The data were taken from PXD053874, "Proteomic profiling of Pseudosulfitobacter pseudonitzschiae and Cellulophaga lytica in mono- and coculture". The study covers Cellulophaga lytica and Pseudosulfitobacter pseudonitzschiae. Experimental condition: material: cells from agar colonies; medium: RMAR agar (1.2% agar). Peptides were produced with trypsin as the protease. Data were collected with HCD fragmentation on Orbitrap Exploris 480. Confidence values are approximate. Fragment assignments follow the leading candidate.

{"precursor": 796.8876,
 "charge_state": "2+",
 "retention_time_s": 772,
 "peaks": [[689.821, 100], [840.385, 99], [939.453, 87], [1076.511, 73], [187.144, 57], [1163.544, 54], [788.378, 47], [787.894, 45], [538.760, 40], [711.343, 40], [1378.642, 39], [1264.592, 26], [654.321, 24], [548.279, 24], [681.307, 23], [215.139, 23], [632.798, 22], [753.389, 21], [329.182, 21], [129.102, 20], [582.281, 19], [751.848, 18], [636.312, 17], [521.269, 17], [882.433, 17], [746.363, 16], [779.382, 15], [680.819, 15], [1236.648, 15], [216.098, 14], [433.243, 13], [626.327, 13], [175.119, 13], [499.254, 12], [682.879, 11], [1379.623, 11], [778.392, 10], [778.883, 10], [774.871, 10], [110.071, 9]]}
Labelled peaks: [(110.071, "imm. H"), (175.119, "y1"), (187.144, "a2"), (215.139, "b2"), (216.098, "NT internal"), (329.182, "b3"), (499.254, "b5-H2O"), (538.760, "y9^2"), (548.279, "y5"), (582.281, "y10^2"), (626.327, "a6"), (632.798, "y11^2"), (636.312, "b6-H2O"), (654.321, "b6"), (680.819, "y12-H2O^2"), (681.307, "y12-NH3^2"), (689.821, "y12^2"), (711.343, "y6"), (746.363, "y13^2"), (753.389, "b7"), (788.378, "parent-NH3^2"), (840.385, "y7"), (882.433, "b8"), (939.453, "y8"), (1076.511, "y9"), (1163.544, "y10"), (1264.592, "y11"), (1378.642, "y12")]
Top hit: TINTSHVEYSTANR (confident, 99%)
Mods: none | Calculated monoisotopic mass: 1591.7590 Da | Precursor mass error: +1.0 ppm | Explained intensity: 83% | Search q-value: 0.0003 | Protein match: Elongation factor Tu (tuf, F0RA37) | Location: 62-75 | Cleavage: one end was not made by the enzyme